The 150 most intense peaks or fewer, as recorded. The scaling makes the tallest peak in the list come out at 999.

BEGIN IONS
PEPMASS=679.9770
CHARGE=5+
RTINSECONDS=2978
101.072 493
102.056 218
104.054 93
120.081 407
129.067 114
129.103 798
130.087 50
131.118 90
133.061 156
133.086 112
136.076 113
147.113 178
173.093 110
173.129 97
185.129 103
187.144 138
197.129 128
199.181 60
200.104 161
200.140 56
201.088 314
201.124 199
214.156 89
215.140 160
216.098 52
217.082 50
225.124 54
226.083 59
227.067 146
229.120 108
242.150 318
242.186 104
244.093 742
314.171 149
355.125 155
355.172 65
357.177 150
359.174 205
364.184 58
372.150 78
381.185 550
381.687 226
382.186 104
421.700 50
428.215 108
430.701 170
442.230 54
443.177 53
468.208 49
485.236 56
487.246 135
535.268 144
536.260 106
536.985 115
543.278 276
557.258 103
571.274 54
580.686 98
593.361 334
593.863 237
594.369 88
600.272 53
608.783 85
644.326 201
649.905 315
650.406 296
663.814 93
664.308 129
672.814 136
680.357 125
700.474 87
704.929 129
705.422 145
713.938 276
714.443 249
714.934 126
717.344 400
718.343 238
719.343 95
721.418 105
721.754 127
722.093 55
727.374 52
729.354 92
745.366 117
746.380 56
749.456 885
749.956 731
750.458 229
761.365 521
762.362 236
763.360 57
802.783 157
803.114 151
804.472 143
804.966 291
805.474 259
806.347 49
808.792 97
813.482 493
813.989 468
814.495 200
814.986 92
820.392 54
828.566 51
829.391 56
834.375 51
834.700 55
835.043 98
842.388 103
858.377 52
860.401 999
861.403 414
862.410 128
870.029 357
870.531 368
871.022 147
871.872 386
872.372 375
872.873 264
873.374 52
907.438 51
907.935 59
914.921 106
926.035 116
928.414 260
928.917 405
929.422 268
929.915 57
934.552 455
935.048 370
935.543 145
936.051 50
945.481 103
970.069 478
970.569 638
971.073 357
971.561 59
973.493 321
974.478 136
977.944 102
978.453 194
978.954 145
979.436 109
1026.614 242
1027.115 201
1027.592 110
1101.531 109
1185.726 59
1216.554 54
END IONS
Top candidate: KLDGETTDLQDQIAELQAQIDELKLQLAKK - 99%
Species: Homo sapiens
Fragment assignments: {"147.113": "y1", "700.474": "y6", "828.566": "y7", "1185.726": "y10", "593.361": "y10²⁺", "649.905": "y11²⁺", "713.938": "y12²⁺", "749.456": "y13²⁺", "813.482": "y14²⁺", "870.029": "y15²⁺", "934.552": "y16²⁺", "970.069": "y17²⁺", "1026.614": "y18²⁺", "242.186": "b2", "543.278": "b5", "644.326": "b6", "745.366": "b7", "860.401": "b8", "430.701": "b8²⁺", "973.493": "b9", "487.246": "b9²⁺", "1101.531": "b10", "1216.554": "b11", "608.783": "b11²⁺", "672.814": "b12²⁺", "729.354": "b13²⁺", "829.391": "b15²⁺", "129.103": "y1-H2O", "130.087": "y1-NH3", "704.929": "y12-H2O²⁺", "705.422": "y12-NH3²⁺", "804.472": "y14-H2O²⁺", "804.966": "y14-NH3²⁺", "926.035": "y16-NH3²⁺", "727.374": "b7-H2O", "364.184": "b7-H2O²⁺", "842.388": "b8-H2O", "421.700": "b8-H2O²⁺", "600.272": "b11-NH3²⁺", "663.814": "b12-H2O²⁺", "664.308": "b12-NH3²⁺", "820.392": "b15-H2O²⁺", "173.093": "internal AE-CO", "185.129": "internal IA", "200.104": "internal QA", "200.140": "internal AK", "201.088": "internal AE", "201.124": "internal LD-CO", "214.156": "internal LQ-CO", "216.098": "internal QD-CO", "217.082": "internal TD", "229.120": "internal LD", "242.150": "internal LQ", "244.093": "internal QD", "314.171": "internal IAE", "357.177": "internal DLQ", "372.150": "internal QDQ", "428.215": "internal DQIA", "442.230": "internal QIAE", "485.236": "internal LQDQ", "101.072": "immonium Q", "102.056": "immonium E", "593.863": "y10²⁺ iso1", "594.369": "y10²⁺ iso2", "650.406": "y11²⁺ iso1", "714.443": "y12²⁺ iso1", "749.956": "y13²⁺ iso1", "750.458": "y13²⁺ iso2", "805.474": "y14-NH3²⁺ iso1", "813.989": "y14²⁺ iso1", "814.495": "y14²⁺ iso2", "861.403": "b8 iso1", "862.410": "b8 iso2", "870.531": "y15²⁺ iso1", "935.048": "y16²⁺ iso1", "935.543": "y16²⁺ iso2", "936.051": "y16²⁺ iso3", "970.569": "y17²⁺ iso1", "971.073": "y17²⁺ iso2", "1027.115": "y18²⁺ iso1"}

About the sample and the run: The sample analysed here came from Homo sapiens. Digestion enzyme: trypsin. Fragmentation by HCD.